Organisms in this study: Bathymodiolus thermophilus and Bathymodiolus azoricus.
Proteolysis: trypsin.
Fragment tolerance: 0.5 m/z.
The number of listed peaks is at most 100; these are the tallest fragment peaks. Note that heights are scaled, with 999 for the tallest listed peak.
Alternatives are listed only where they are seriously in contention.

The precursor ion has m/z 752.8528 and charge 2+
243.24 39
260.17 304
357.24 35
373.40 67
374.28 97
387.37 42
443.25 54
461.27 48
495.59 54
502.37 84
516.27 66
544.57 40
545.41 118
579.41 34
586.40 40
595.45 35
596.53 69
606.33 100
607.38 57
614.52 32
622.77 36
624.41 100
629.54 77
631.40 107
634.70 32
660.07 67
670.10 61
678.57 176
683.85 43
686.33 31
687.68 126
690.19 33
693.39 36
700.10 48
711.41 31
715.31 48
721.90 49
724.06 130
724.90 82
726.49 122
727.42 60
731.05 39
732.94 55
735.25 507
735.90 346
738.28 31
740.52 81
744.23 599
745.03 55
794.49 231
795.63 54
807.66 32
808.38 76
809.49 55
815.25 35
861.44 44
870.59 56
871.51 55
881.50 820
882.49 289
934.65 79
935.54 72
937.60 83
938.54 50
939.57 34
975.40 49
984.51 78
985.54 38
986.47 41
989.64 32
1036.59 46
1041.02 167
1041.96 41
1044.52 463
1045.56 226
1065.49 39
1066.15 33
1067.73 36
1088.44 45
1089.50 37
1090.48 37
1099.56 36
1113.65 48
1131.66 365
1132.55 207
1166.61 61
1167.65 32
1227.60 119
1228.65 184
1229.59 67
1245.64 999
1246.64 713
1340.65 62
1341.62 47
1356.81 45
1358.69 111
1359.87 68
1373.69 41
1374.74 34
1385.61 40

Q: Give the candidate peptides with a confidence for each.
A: {"MQNSYSYEELIK": "99%"}

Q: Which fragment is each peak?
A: {"260.17": "b2 or y2", "357.24": "b3-NH3", "373.40": "y3", "374.28": "b3", "443.25": "b4-H2O", "461.27": "b4", "502.37": "y4", "606.33": "b5-H2O", "624.41": "b5", "631.40": "y5", "678.57": "y11-H2O(2+)", "687.68": "y11(2+)", "693.39": "b6-H2O", "711.41": "b6", "744.23": "p-H2O(2+)", "794.49": "y6", "795.63": "y6 isotope", "881.50": "y7", "882.49": "y7 isotope", "975.40": "a8", "986.47": "b8-NH3", "1044.52": "y8", "1045.56": "y8 isotope", "1113.65": "y9-H2O", "1131.66": "y9", "1227.60": "b10-H2O or y10-H2O", "1228.65": "y10-NH3", "1229.59": "y10-NH3 isotope", "1245.64": "y10", "1246.64": "y10 isotope", "1340.65": "b11-H2O", "1358.69": "b11", "1359.87": "b11 isotope", "1373.69": "y11", "1374.74": "y11 isotope"}